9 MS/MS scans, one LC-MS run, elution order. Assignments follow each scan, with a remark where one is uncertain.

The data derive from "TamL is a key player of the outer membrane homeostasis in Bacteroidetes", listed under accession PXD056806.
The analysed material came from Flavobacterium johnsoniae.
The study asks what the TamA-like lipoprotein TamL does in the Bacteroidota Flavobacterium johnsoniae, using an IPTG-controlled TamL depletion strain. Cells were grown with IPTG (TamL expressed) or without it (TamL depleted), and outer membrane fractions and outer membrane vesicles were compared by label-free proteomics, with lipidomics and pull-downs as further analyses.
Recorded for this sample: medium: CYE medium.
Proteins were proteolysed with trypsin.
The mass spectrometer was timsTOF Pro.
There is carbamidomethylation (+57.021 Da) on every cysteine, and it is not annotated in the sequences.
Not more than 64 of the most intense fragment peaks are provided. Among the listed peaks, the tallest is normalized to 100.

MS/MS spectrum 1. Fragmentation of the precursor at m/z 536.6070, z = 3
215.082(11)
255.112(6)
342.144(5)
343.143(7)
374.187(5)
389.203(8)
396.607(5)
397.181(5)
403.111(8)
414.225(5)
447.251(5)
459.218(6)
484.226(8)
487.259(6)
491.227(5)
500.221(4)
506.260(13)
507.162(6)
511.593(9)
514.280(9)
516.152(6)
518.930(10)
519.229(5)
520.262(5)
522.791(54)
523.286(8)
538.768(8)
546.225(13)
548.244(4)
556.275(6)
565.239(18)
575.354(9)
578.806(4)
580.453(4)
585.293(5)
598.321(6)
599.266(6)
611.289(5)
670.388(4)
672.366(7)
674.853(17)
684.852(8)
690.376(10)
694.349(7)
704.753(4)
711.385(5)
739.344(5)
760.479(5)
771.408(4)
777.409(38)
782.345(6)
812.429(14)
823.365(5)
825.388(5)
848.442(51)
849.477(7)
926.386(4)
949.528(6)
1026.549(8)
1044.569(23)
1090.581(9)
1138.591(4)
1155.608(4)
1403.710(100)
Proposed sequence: GFGSSQPVASN[+0.9840]KTAAGK
Certainty: 90%
Mods: deamidation on N11 | Calculated mass: 1606.7951 Da | Error: +2.5 ppm | Explained intensity: 51%
Peak annotations:
389.20: y(8)++
447.25: y(5)
514.28: y(11)-NH3++
522.79: y(11)++
546.23: b(6)-H2O
575.35: y(6)
598.32: int(PVASN[+0.9840]K)
672.37: y(7)-H2O
690.38: y(7)
777.41: y(8)
848.44: y(9)
1026.55: y(11)-H2O
1044.57: y(11)
1155.61: y(12)-NH3
1403.71: y(15)

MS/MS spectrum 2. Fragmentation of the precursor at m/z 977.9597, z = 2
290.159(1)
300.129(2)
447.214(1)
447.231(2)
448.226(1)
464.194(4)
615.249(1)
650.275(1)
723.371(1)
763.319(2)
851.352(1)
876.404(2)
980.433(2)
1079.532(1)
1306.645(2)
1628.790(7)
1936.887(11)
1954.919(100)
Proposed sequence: YYHNANLGNANIYSANR
Certainty: 90%
Mods: none | Calculated mass: 1953.9082 Da | Error: -1.7 ppm | Explained intensity: 85%
Peak annotations:
447.23: y(4)
464.19: b(3)
723.37: y(6)
763.32: b(6)
876.40: b(7)
1079.53: y(10)
1306.65: y(12)
1628.79: y(15)
1954.92: p

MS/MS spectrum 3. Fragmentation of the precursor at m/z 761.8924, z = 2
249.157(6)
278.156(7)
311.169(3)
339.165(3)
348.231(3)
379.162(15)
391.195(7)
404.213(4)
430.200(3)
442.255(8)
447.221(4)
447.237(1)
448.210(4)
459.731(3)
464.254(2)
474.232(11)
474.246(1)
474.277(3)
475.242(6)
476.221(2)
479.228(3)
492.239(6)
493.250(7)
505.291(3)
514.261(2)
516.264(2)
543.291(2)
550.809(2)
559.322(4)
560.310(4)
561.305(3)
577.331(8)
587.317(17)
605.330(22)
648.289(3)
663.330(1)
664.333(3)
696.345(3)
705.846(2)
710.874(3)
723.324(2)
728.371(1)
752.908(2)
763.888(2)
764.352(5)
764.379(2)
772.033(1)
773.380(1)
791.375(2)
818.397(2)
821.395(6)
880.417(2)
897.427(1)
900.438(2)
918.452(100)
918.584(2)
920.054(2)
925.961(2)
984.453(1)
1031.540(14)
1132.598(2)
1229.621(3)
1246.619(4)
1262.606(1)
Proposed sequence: IYNTLPGTTSAAGEK
Certainty: 99%
Mods: none | Calculated mass: 1521.7675 Da | Error: +1.8 ppm | Explained intensity: 68%
Peak annotations:
249.16: a(2)
379.16: int(YNT)
391.20: b(3)
404.21: y(4)
459.73: y(10)++
474.23: b(4)-H2O
475.24: y(5)
492.24: b(4)
516.26: y(11)++
577.33: a(5)
587.32: b(5)-H2O
605.33: b(5)
663.33: y(7)
696.35: y(14)-H2O++
764.38: y(8)
821.40: y(9)
900.44: y(10)-H2O
918.45: y(10)
1031.54: y(11)
1132.60: y(12)
1229.62: b(13)-H2O
1246.62: y(13)

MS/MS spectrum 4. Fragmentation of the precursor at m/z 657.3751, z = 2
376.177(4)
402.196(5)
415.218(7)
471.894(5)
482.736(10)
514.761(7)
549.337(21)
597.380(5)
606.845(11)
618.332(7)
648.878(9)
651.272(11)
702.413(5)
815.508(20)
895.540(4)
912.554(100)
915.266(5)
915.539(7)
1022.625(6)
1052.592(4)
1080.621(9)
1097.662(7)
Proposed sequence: TDGKPLSDVLIR
Certainty: 90%
Mods: none | Calculated mass: 1312.7351 Da | Error: +0.4 ppm | Explained intensity: 74%
Peak annotations:
402.20: b(4)
415.22: int(LSDV)
549.34: y(10)++
597.38: y(5)-H2O
606.85: y(11)++
702.41: y(6)
815.51: y(7)
895.54: y(8)-NH3
912.55: y(8)
1022.63: y(9)-H2O
1080.62: y(10)-NH3
1097.66: y(10)

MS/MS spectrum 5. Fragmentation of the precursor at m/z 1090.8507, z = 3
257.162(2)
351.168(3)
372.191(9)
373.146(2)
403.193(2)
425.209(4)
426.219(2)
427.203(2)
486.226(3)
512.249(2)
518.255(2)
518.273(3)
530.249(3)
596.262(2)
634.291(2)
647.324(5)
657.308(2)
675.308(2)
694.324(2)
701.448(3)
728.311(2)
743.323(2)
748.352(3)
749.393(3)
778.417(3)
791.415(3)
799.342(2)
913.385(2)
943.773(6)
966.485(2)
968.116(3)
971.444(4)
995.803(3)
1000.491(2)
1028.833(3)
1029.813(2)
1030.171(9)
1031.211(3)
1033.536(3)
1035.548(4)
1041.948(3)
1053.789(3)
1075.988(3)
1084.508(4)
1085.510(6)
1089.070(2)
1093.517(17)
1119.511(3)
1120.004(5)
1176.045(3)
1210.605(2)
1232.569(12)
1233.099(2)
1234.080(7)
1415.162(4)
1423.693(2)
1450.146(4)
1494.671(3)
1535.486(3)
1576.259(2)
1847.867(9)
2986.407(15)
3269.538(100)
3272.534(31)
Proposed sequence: NAVSASYLNISTSN[+0.9840]PGQAPMHYGYVEYAHK
Certainty: 75%
Lower-ranked matches: NAVSASYLNISTSNPGQAPMHYGYVEYAHK picked at isotope +1, 10%
Peak annotations (best match):
257.16: a(3)
372.19: b(4)
425.21: b(5)-H2O
512.25: b(6)-H2O
518.27: y(4)
530.25: b(6)
647.32: y(5)
675.31: b(7)-H2O
966.49: y(8)
1033.54: b(10)
1075.99: y(19)++
1119.51: y(20)++
1120.00: y(20)++ iso1
1176.05: y(21)++
1423.69: b(14)
1450.15: y(26)++
1494.67: y(12)
1847.87: y(16)
2986.41: y(27)

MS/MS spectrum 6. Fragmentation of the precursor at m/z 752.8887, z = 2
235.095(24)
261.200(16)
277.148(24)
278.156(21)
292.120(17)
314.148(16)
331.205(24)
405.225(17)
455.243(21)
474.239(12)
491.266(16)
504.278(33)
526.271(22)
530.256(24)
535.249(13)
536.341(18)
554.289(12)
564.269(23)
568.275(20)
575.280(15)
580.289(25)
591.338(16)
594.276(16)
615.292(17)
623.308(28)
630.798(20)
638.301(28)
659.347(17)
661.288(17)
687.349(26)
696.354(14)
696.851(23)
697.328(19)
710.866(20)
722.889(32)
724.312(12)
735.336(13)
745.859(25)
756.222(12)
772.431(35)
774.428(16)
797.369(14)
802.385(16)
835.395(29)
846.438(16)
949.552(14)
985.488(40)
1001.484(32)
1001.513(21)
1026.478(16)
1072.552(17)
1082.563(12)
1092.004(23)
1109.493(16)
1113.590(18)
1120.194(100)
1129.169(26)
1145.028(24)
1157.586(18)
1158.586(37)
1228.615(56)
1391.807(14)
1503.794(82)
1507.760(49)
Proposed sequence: LYAGVNN[+0.9840]LYTFTK
Certainty: 50%
Lower-ranked matches: LYAGVN[+0.9840]NLYTFTK, 45%
Peak annotations (best match):
504.28: b(5)
659.35: y(5)
687.35: y(12)-H2O++
696.35: y(12)++
696.85: y(12)++ iso1
772.43: y(6)
846.44: b(8)
1001.48: y(8)
1082.56: y(9)-H2O
1157.59: y(10)
1228.62: y(11)

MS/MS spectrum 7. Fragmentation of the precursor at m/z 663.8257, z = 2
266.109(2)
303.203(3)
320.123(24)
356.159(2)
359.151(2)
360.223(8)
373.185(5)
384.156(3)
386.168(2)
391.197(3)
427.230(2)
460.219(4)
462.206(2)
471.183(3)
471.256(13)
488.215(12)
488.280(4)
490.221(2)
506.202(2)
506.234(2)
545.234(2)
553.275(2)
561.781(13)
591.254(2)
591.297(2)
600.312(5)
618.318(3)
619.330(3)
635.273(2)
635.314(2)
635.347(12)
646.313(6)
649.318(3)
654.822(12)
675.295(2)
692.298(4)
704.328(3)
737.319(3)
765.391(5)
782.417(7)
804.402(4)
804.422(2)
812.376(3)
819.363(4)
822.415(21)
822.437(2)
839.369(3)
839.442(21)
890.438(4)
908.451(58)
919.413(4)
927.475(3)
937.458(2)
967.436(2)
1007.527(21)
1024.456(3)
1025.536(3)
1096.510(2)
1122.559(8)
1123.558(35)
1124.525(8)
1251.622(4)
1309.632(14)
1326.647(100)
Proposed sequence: GFDVS[-18.0106]GFFQGVGK
Certainty: 90%
Mods: dehydration on S5 | Calculated mass: 1325.6404 Da | Error: -2.7 ppm | Explained intensity: 73%
Peak annotations:
303.20: y(3)
320.12: b(3)
360.22: y(4)
373.19: int(VS[-18.0106]GF)
460.22: a(5)
471.26: y(5)-NH3
488.22: b(5)
488.28: y(5)
545.23: b(6)
553.28: y(11)-NH3++
561.78: y(11)++
618.32: y(6)-NH3
635.31: y(12)++
635.35: y(6)
654.82: p-H2O++
692.30: b(7)
765.39: y(7)-NH3
782.42: y(7)
822.42: y(8)-NH3
839.37: b(8)
839.44: y(8)
890.44: y(9)-H2O
908.45: y(9)
967.44: b(9)
1007.53: y(10)
1024.46: b(10)
1122.56: y(11)
1251.62: y(12)-H2O
1326.65: p

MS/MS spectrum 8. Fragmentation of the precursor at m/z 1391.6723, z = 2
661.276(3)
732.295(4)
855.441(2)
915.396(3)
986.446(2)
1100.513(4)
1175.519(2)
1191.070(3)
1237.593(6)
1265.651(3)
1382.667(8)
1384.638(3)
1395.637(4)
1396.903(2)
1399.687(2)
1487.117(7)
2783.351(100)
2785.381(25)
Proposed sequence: MPDSEVAGQASVLIFPDLNTGN[+0.9840]NTYK
Certainty: 15%
Lower-ranked matches: MPDSEVAGQASVLIFPDLNTGNN[+0.9840]TYK, 15%; MPDSEVAGQASVLIFPDLN[+0.9840]TGNNTYK, 15%
Peak annotations (best match):
855.44: y(15)++
915.40: b(9)
1237.59: y(11)
1382.67: p-H2O++
1384.64: y(12)

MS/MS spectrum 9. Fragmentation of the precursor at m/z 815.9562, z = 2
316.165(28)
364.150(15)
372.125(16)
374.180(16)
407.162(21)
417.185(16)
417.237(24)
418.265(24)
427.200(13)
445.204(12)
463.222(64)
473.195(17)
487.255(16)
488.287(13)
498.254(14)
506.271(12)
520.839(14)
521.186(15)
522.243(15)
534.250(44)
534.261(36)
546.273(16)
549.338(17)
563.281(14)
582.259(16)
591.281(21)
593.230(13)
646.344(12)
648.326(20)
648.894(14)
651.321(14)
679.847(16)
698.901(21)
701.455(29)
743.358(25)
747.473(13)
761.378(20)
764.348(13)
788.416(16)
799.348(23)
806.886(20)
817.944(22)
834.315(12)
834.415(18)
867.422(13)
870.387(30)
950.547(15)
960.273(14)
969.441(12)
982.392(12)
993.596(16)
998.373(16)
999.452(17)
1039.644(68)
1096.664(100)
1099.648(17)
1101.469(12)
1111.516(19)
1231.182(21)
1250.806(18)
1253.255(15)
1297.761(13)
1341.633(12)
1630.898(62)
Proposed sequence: FSVEAGPQLGILLSAK picked at isotope +1
Certainty: 65%
Peak annotations:
316.17: b(3)-H2O
418.27: y(4)
445.20: b(4)-H2O
463.22: b(4)
534.26: b(5)
563.28: a(6)
591.28: b(6)
701.46: y(7)
799.35: b(8)-NH3
1039.64: y(10)
1096.66: y(11)